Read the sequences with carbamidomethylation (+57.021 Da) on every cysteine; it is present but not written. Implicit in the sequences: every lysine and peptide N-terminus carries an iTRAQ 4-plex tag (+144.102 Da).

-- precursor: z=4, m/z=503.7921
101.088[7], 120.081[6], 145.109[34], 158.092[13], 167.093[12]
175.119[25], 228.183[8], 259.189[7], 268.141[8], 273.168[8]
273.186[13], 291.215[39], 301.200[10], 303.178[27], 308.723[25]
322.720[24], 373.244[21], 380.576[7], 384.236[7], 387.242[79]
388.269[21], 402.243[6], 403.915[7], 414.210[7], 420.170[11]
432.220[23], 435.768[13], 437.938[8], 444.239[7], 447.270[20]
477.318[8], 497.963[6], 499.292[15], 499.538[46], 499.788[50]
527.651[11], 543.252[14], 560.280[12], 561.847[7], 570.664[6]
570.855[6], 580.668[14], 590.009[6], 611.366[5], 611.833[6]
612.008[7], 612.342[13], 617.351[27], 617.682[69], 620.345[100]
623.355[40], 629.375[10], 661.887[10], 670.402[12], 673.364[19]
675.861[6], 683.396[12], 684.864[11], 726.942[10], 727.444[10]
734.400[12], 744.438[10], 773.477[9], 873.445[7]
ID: QKVEPLRAELQEGAR
Confidence: 0.99
Other contenders: nothing close
Modifications: only the fixed ones | Calculated monoisotopic mass: 2011.1418 Da | Mass error: -1.2 ppm | Matched intensity: 61% | Backbone bonds with an ion: 11 of 14 | Protein's organism: Homo sapiens | Measured neutral mass: 2011.139 Da | Residues whose order the peaks leave open: L6-R7, A8-E9, G13-A14
Identified fragments: intact tag (145.109), y1-NH3+ (158.092), y1+ (175.119), b1+ (273.168), b2++ (273.186), y3+ (303.178), b3++ (322.720), b7+++ (380.576), b4++ (387.242), y4-H2O+ (414.210), y4+ (432.220), b5++ (435.768), b9+++ (447.270), parent-H2O++++ (499.292), parent-NH3++++ (499.538), parent-NH3++++ M+1 (499.788), b11+++ (527.651), y5-NH3+ (543.252), y5+ (560.280), b7-NH3++ (561.847), b12+++ (570.664), y14+++ (580.668), y11-NH3++ (611.833), y11++ (620.345), b9-NH3++ (661.887), b9++ (670.402), y6+ (673.364), y12-H2O++ (675.861), y12++ (684.864), b10++ (726.942), b10++ M+1 (727.444), y13++ (734.400), b4+ (773.477), y8+ (873.445)

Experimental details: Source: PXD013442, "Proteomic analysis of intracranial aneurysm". Sample species: Homo sapiens. Experimental condition: material: brain vessel tissue; groups in itraq mix: control and three intracranial aneurysm subgroups (pooled). Proteolysis: trypsin. MS2 spectra: HCD, acquired on LTQ Orbitrap.